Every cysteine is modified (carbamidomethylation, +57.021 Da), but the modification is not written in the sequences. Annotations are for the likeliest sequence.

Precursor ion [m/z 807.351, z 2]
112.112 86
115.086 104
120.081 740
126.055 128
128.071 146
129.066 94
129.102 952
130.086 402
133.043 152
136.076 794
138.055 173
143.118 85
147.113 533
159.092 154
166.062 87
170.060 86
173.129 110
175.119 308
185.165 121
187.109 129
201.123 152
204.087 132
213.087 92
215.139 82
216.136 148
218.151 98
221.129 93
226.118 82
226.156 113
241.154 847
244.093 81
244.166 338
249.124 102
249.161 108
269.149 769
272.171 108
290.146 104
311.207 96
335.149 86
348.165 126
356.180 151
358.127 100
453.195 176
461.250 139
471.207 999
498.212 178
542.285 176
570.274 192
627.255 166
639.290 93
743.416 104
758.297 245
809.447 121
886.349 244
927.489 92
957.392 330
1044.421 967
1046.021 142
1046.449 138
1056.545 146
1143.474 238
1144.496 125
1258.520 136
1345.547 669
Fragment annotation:
m/z 175.119: y1
m/z 335.149: y2
m/z 498.212: y3
m/z 627.255: y4
m/z 758.297: y5
m/z 886.349: y6
m/z 957.392: y7
m/z 1044.421: y8
m/z 1258.520: y10
m/z 1345.547: y11
m/z 269.149: b2
m/z 356.180: b3
m/z 471.207: b4
m/z 570.274: b5
m/z 453.195: b4-H2O
m/z 639.290: b6-H2O
m/z 112.112: a1
m/z 241.154: a2
m/z 187.109: int. VS
m/z 133.043: C(cam) immonium
m/z 136.076: Y immonium
Candidate: (+26)-LESDVSAQMEYCR (0.85)
PTMs: an acetaldehyde adduct on the N-terminus; Calculated monoisotopic mass: 1612.6861 Da; Backbone bonds with an ion: 11 of 12; Protein match: Fibrinogen beta chain (FGB, P02675); Protein positions: 212-224; Measured neutral mass: 1612.687 Da; Order taken from the database: L1-E2

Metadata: The specimen is from Homo sapiens. Wound fluid proteins separated by gel; gel regions excised, reduced, alkylated, in-gel trypsin digested; retention time peptide standards spiked; nano-LC with trap column, 90 min gradient; Q Exactive HF data-dependent acquisition, label-free. Experimental condition: material: wound fluid; clinical group: fingertip amputation wound; treatment: silicone finger cap. The peptides come from proteins digested with trypsin. The measurements were made on Q Exactive HF.